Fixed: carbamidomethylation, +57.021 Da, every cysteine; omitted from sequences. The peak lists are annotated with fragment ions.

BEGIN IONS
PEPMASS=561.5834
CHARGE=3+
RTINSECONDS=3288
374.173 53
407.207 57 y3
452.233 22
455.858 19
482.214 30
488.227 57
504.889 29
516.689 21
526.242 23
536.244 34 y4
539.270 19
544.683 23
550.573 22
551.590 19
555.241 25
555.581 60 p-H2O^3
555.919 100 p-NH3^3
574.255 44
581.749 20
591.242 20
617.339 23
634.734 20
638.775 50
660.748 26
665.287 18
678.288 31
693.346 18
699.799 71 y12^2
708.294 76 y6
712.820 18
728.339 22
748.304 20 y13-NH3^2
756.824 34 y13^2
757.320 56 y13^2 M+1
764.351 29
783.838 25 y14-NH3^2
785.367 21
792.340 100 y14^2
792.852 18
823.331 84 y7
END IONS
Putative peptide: VANPVVELDGDEMTR, carrying a calcium ion in place of two protons (+37.947 Da) at an undetermined site, 0.90
Measured neutral mass: 1681.728 Da

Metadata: Source organism: Adineta vaga. Experimental condition: material: whole animal soluble protein extract. Protein cleavage by trypsin. Recorded on timsTOF Pro.